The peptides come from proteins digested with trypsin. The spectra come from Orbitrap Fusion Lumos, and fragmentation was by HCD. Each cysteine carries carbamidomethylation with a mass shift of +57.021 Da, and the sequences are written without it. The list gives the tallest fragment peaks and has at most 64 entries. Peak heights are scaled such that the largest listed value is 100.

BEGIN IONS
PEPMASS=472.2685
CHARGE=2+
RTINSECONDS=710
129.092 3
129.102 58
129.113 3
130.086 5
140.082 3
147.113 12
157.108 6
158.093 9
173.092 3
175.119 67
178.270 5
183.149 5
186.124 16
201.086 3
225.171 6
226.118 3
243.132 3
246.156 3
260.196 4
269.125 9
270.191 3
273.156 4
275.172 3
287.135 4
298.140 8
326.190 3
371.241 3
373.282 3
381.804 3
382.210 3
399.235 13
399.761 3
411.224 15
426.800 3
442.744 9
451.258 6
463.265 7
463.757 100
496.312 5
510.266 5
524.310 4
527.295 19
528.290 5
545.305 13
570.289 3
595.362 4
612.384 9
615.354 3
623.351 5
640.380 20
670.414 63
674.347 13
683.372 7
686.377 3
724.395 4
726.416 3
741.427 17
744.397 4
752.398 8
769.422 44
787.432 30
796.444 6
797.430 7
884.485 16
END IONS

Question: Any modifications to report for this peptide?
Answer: No, nothing to report.

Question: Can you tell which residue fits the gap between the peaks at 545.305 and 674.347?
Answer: It works out to 129.042, which fits glutamate (E) (residue mass 129.043).

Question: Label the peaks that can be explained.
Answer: [(463.757, "precursor-NH3^2"), (175.119, "y1"), (769.422, "b6"), (787.432, "y6"), (640.380, "b5"), (527.295, "b4"), (741.427, "a6"), (399.235, "b3"), (674.347, "y5"), (545.305, "y4"), (612.384, "a5"), (158.093, "y1-NH3"), (752.398, "b6-NH3"), (463.265, "precursor-H2O^2"), (157.108, "y1-H2O"), (623.351, "b5-NH3"), (510.266, "b4-NH3"), (287.135, "y2-NH3"), (273.156, "y4^2"), (382.210, "b3-NH3"), (270.191, "b2"), (243.132, "internal LE"), (371.241, "a3"), (129.113, "a1")]

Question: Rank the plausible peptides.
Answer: RLEQLER (confidence 0.90)

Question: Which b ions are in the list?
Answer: b2, b3, b4, b5 and b6.

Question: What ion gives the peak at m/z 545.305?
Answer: m/z 545.305 is y4: the last 4 residues (QLER), charge 1+.

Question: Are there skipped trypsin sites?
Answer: Yes, 1: after R1.

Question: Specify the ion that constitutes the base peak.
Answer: That peak, m/z 463.757, is precursor-NH3^2: the whole peptide after loss of ammonia.